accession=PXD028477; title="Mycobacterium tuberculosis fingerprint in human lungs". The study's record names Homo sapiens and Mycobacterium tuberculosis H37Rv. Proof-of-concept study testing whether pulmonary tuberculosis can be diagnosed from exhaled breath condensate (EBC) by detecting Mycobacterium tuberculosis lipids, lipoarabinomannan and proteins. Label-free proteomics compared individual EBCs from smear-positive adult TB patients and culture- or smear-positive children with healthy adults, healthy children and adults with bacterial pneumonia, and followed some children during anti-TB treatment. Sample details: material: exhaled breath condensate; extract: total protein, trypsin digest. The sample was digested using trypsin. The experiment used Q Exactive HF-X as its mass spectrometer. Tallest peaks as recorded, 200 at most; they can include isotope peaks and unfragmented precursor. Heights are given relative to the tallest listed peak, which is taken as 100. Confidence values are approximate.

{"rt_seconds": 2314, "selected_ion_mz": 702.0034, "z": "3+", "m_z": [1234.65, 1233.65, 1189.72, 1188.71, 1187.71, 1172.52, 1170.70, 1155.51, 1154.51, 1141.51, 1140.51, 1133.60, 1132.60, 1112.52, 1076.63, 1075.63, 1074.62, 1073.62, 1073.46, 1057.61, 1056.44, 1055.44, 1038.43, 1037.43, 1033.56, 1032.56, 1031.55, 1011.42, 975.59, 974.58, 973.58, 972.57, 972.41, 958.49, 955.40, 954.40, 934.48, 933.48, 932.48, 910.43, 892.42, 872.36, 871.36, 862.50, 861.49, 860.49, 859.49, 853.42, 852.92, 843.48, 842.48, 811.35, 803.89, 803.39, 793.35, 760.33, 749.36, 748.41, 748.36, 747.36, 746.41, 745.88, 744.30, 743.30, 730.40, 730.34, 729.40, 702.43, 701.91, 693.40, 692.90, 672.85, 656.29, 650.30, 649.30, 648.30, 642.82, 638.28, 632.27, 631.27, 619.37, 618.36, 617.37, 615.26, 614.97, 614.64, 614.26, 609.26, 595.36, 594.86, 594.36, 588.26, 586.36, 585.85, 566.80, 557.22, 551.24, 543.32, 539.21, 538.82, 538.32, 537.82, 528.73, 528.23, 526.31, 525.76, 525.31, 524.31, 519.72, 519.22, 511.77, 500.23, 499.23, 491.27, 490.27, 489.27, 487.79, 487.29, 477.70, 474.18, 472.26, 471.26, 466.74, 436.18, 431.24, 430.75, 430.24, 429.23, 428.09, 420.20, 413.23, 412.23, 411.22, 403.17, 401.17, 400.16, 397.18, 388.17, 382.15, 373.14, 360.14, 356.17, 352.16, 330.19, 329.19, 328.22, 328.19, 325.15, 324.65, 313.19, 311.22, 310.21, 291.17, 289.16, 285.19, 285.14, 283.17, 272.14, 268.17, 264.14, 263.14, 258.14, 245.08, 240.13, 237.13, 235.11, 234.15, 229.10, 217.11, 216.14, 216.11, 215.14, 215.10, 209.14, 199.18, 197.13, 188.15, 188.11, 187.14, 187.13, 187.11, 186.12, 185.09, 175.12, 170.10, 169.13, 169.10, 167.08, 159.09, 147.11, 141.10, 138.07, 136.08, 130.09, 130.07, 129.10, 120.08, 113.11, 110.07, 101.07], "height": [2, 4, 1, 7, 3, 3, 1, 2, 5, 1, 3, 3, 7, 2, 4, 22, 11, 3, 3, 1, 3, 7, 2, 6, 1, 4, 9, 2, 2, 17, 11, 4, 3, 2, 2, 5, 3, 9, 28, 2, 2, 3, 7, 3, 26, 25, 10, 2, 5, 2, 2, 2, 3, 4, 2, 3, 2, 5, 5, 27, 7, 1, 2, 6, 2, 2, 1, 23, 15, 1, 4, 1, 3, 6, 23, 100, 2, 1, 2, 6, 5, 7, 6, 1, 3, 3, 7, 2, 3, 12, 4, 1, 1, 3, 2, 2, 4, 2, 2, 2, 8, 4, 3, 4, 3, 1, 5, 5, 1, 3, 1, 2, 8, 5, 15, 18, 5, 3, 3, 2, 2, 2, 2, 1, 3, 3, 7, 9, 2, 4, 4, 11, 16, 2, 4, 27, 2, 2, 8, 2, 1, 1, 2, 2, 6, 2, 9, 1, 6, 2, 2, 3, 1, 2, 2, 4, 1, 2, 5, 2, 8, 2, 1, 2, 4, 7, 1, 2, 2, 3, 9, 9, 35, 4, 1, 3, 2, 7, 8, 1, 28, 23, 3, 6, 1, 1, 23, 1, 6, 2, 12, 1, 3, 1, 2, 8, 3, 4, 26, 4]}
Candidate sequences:
1. DFHVDEQTTVK(cam)VPMMNR, 75%
2. another sequence or form, 25%
Assignments: 175.12 is y1, 289.16 is y2, 420.20 is y3, 551.24 is y4, 648.30 is y5, 324.65 is y5^2, 932.48 is y7, 466.74 is y7^2, 1031.55 is y8, 1132.60 is y9, 566.80 is y9^2, 1233.65 is y10, 745.88 is y12^2, 803.39 is y13^2, 852.92 is y14^2, 614.64 is y15^3, 400.16 is b3, 499.23 is b4, 614.26 is b5, 743.30 is b6, 871.36 is b7, 436.18 is b7^2, 972.41 is b8, 1073.46 is b9, 1172.52 is b10, 272.14 is y2-NH3, 403.17 is y3-NH3, 631.27 is y5-NH3, 730.34 is y6-NH3, 672.85 is y11-NH3^2, 382.15 is b3-H2O, 954.40 is b8-H2O, 477.70 is b8-H2O^2, 1055.44 is b9-H2O, 528.23 is b9-H2O^2, 1154.51 is b10-H2O, 235.11 is a2, 169.13 is int(VP-CO), 187.11 is int(VD-CO), 197.13 is int(VP), 209.14 is int(HV-CO), 215.10 is int(VD), 229.10 is int(PM), 237.13 is int(HV), 245.08 is int(DE), 285.14 is int(FH), 285.19 is int(VK(cam)), 352.16 is int(HVD), 360.14 is int(PMM), 373.14 is int(DEQ), 474.18 is int(DEQT), 487.29 is int(TTVK(cam)), 101.07 is immonium Q, 110.07 is immonium H, 120.08 is immonium F, 188.11 is int(VD-CO)+i, 216.11 is int(VD)+i, 217.11 is int(VD)+2i, 325.15 is y5^2+i, 401.17 is b3+i, 500.23 is b4+i, 528.73 is b9-H2O^2+i, 614.97 is y15^3+i, 615.26 is b5+i, 632.27 is y5-NH3+i, 649.30 is y5+i, 744.30 is b6+i, 803.89 is y13^2+i, 853.42 is y14^2+i, 872.36 is b7+i, 933.48 is y7+i, 934.48 is y7+2i, 955.40 is b8-H2O+i, 1032.56 is y8+i, 1033.56 is y8+2i, 1056.44 is b9-H2O+i, 1133.60 is y9+i, 1155.51 is b10-H2O+i, 1234.65 is y10+i